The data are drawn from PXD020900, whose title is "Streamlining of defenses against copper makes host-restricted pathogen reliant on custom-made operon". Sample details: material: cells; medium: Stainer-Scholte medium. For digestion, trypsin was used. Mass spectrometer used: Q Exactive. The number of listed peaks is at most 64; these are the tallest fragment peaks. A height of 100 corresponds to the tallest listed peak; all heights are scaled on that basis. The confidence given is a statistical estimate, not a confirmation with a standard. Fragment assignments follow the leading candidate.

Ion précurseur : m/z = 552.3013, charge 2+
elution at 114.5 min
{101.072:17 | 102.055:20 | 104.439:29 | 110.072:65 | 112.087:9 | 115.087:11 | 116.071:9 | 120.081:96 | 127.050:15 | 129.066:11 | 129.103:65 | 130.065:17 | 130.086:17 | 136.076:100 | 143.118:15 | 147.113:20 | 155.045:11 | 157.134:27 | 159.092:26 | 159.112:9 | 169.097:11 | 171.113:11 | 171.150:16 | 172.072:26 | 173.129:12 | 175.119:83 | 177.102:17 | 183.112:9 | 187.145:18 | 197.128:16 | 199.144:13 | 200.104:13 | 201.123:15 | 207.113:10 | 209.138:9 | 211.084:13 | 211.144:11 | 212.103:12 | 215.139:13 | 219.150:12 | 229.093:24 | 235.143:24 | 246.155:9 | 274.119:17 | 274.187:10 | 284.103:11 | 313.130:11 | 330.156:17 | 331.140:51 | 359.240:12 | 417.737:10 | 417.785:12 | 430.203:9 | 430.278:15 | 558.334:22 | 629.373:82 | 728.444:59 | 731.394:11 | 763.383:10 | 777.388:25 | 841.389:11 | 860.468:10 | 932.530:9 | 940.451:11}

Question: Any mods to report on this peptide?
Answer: Negative.

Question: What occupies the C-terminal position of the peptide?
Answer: Arginine, i.e. R.

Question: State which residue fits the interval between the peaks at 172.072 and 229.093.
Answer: The spacing comes out at 57.021. That corresponds to glycine (G), residue mass 57.021.

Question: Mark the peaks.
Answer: 175.119 y1+ +R | 246.155 y2+ +A | 359.240 y3+ +L | 430.278 y4+ +A | 558.334 y5+ +Q | 629.373 y6+ +A | 728.444 y7+ +V | 932.530 y9+ +GF | 172.072 b2+ +GN | 229.093 b3+ +G | 155.045 b2-NH3+ | 211.084 b3-H2O+ | 101.072 immonium Q | 112.087 immonium R-NH3 | 120.081 immonium F

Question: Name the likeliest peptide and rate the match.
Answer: GNGFVAQALAR
Confidence: 0.99
Runners-up: none in contention

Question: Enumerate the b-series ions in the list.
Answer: b2 and b3.

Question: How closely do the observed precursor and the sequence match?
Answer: The mass error is -0.3 ppm, as the calculated m/z is 552.3014.